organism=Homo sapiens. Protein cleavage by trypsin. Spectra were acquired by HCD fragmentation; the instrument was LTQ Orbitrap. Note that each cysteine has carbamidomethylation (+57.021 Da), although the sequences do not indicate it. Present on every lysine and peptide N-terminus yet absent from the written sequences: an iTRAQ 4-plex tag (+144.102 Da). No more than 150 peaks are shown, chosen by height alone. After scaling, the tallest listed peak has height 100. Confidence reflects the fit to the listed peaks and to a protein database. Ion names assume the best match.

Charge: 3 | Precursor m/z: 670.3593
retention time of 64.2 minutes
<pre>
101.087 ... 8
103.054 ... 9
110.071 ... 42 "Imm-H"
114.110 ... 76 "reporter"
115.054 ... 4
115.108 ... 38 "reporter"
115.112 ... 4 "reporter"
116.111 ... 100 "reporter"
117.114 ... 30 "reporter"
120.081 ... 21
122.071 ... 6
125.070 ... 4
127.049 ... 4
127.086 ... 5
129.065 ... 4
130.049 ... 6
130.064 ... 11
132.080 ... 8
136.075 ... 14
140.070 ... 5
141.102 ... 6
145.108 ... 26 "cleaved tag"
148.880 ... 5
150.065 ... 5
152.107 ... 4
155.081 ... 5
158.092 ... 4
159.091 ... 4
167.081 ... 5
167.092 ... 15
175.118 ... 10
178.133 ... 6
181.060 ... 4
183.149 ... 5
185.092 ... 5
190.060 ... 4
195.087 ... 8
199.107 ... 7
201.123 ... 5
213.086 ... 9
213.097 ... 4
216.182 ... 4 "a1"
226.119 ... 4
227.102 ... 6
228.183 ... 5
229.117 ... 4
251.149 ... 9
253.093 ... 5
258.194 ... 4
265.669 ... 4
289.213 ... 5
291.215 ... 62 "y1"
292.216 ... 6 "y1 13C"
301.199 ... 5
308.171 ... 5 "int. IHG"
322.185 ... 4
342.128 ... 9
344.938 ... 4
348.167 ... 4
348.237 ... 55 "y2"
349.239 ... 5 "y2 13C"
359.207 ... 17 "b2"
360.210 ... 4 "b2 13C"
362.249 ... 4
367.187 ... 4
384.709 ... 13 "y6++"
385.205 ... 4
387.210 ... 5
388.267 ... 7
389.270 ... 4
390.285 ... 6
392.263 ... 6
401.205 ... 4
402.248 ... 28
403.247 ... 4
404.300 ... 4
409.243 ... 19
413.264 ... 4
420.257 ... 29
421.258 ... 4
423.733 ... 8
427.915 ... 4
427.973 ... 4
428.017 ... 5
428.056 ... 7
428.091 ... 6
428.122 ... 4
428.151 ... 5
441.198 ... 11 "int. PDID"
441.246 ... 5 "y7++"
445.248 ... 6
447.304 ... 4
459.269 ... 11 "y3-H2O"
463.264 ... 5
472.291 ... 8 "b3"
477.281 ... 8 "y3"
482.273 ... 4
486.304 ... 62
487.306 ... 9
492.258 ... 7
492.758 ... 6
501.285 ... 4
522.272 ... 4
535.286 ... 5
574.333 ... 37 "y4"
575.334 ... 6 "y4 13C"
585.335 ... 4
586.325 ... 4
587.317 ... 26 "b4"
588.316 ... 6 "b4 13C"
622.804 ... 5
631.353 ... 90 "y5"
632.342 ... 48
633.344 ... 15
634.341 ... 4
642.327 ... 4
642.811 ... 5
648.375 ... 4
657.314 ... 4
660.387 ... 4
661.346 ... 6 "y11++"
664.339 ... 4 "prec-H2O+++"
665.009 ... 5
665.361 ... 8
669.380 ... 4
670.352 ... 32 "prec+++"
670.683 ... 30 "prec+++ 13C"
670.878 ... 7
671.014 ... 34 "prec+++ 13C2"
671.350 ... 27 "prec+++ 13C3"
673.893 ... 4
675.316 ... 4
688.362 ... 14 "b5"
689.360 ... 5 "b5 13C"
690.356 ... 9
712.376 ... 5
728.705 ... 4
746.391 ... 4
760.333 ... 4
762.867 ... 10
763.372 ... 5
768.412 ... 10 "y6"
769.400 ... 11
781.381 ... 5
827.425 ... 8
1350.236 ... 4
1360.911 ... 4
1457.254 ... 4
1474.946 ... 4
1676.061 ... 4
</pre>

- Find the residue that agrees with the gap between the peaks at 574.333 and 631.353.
  Gap: 57.020 | Match: glycine (G) | Residue mass: 57.021

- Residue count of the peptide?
  It contains 16 residues.

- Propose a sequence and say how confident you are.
  VDIDTPDIDIHGPEGK
Est. probability: 0.90
Lower-ranked matches: -

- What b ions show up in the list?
  b2, b3, b4 and b5.